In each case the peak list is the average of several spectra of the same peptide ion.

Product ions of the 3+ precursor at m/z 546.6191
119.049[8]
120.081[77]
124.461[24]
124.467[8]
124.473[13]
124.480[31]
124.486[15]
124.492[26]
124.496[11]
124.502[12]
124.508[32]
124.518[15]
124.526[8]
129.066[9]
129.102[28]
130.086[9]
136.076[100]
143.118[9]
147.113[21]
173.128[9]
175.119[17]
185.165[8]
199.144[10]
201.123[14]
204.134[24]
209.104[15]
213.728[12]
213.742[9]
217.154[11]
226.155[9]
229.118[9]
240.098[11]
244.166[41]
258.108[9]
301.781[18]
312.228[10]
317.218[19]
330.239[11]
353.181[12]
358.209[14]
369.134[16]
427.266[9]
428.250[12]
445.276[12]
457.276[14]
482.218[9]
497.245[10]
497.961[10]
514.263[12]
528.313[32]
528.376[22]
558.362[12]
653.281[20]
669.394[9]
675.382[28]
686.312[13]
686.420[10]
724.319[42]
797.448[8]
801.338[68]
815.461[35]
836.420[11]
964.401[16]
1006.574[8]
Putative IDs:
#1 AHC[Carbamidomethyl]IGNAVEQIQLGK, 0.99
Modifications: carbamidomethylation on C3; Backbone bonds with an ion: 12 of 14; Protein: 3-oxoacyl-[acyl-carrier-protein] synthase 1 (fabB, P0A953); Residues the ladder does not order: A1-H2, G5-N6
Labelled peaks: 147.113 [y1]; 204.134 [y2]; 317.218 [y3]; 445.276 [y4]; 558.362 [y5]; 686.420 [y6]; 815.461 [y7]; 209.104 [b2]; 369.134 [b3]; 482.218 [b4]; 653.281 [b6]; 724.319 [b7]; 129.102 [y1-18]; 130.086 [y1-17]; 427.266 [y4-18]; 428.250 [y4-17]; 669.394 [y6-17]; 797.448 [y7-18]

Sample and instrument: organism=Escherichia coli. Fragmentation was carried out by HCD.